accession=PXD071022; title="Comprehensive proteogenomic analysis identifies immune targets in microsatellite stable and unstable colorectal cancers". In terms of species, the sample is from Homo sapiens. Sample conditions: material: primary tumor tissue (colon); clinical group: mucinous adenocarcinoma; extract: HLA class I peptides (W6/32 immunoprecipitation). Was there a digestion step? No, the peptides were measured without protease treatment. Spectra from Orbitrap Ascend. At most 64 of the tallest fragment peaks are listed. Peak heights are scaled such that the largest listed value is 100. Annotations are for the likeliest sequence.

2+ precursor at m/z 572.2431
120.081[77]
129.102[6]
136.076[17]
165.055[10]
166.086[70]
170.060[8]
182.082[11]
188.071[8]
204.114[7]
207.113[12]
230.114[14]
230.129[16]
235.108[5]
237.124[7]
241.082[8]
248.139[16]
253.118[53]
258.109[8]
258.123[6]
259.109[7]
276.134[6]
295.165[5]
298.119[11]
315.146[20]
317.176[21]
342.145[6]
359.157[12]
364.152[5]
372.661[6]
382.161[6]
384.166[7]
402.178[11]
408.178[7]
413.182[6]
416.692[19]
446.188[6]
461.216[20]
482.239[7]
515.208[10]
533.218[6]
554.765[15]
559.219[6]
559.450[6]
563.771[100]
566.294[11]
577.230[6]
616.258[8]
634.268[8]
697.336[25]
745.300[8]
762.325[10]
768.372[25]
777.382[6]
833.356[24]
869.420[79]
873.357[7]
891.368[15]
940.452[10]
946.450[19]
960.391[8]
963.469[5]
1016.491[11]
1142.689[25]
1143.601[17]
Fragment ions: {"y1": 166.086, "y2": 253.118, "y3": 382.161, "b2": 315.146, "b3": 402.178, "b4": 533.218, "b5": 634.268, "b6": 762.325, "b7": 891.368, "y2-H2O": 235.108, "y3-H2O": 364.152, "b2-NH3": 298.119, "b3-H2O": 384.166, "b4-H2O": 515.208, "b5-H2O": 616.258, "b6-NH3": 745.300, "b7-H2O": 873.357, "b8-H2O": 960.391, "internal-TQE": 359.157, "internal-TQES": 446.188, "imm F": 120.081}
Suggested sequence: WQSMTQESF
Posterior probability: 0.99
Runners-up: -
Calculated monoisotopic mass: 1142.4703 Da | Precursor error: +1.2 ppm | Cleavages seen: 7 of 8 | Protein match: SUN domain-containing protein 2 (SUN2, Q9UH99) | Protein positions: 395-403 | Protein's organism: Homo sapiens | Measured neutral mass: 1142.472 Da | Order taken from the database: W1-Q2
Another precursor seems to contribute: QFTAMRDLY/2 at m/z 572.78, with y1 182.082, b2 276.134, y2 295.165, y4 566.294, y5 697.336, y6 768.372, y7 869.420, b8 963.469, y8 1016.491